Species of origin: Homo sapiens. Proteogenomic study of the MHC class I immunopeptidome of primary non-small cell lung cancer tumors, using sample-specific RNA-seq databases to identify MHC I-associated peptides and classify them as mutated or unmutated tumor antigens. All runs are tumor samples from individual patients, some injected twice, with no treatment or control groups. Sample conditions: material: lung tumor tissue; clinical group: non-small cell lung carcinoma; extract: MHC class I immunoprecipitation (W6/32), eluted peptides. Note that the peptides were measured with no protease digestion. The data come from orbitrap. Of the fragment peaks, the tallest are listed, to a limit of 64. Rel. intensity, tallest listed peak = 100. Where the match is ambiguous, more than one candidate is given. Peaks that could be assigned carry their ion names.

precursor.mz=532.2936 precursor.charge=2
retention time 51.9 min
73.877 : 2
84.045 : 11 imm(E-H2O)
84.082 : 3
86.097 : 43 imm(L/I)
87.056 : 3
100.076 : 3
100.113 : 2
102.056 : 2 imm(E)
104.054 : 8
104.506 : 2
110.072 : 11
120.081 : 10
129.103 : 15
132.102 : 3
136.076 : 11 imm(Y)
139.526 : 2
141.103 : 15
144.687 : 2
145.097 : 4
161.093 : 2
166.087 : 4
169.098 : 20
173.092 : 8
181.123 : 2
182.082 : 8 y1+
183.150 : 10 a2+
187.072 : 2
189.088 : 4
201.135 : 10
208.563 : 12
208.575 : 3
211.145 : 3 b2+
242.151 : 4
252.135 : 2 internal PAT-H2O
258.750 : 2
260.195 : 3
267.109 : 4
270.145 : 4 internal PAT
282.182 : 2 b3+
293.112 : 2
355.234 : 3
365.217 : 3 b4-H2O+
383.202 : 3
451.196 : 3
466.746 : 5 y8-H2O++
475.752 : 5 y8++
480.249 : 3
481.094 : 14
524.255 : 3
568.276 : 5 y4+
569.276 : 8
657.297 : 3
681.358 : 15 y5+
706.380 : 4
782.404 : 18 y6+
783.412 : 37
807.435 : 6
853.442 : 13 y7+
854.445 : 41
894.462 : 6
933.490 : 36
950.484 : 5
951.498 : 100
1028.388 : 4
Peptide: IPATITERY (99%)
PTMs: none
Chemical formula: C48H78N12O15
Monoisotopic mass: 1062.5710 Da
Bonds covered: 6 of 8
Protein match: Serine/threonine-protein kinase DCLK1 (DCLK1, O15075)
Protein positions: 382-390
Organism: Homo sapiens
Residues whose order the peaks leave open: T6-R8